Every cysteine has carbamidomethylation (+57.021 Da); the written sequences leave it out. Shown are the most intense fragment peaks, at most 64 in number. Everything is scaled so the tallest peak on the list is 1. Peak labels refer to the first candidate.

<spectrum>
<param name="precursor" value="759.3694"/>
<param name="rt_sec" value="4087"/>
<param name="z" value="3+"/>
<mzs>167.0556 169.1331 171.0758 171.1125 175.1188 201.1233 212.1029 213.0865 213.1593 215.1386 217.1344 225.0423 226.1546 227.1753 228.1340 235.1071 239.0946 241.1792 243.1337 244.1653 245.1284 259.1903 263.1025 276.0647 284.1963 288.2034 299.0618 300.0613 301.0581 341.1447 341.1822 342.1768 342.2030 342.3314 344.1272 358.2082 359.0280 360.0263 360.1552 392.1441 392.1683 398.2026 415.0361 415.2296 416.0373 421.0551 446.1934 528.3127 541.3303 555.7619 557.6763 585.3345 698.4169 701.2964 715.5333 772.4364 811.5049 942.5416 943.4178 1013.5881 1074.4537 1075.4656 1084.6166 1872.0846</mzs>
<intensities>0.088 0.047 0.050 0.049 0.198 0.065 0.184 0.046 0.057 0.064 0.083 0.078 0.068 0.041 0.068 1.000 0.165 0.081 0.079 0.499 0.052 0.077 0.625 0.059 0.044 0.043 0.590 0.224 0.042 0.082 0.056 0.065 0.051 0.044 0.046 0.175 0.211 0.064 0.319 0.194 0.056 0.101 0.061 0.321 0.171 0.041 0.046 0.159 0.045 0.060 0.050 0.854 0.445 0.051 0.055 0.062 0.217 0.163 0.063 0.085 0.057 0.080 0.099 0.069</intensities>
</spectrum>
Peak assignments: 244.1653 y2, 358.2082 y3, 415.2296 y4, 528.3127 y5, 585.3345 y6, 698.4169 y7, 811.5049 y8, 942.5416 y9, 1013.5881 y10, 1084.6166 y11, 263.1025 b2, 392.1441 b3, 226.1546 y2-H2O, 341.1822 y3-NH3, 398.2026 y4-NH3, 235.1071 a2, 171.1125 int LG, 212.1029 int PN, 213.0865 int DP, 217.1344 int PF-CO, 227.1753 int IL, 228.1340 int GIG, 245.1284 int PF, 284.1963 int ILG, 341.1447 int PNE, 342.1768 int GIGN, 360.1552 int PFD
ID: DFEPFDPNETAAMILGIGNPK
Reliability: firm
Modified residues: none; Elemental formula: C102H154N24O33S; Theoretical neutral mass: 2275.0831 Da; Precursor error: +1.4 ppm; Matched intensity: 64%; Backbone bonds with an ion: 12 of 20; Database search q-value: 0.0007; From protein: signal-recognition-particle GTPase (COPRO5265_0698, B5Y8E9); Position in protein: 275-295; Taxon: Coprothermobacter proteolyticus; Order not fixed by the main ion series: D1-F2, P4-T10, P20-K21

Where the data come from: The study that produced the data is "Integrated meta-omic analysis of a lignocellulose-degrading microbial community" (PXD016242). Sample conditions: organism: SEM1b microbial consortium (Ruminiclostridium thermocellum, Coprothermobacter proteolyticus, Methanothermobacter thermautotrophicus and others); material: cells from culture; medium: spruce cellulose medium; time: 13 h. Digestion protease: trypsin. Spectra were acquired by HCD fragmentation; the instrument was Q Exactive.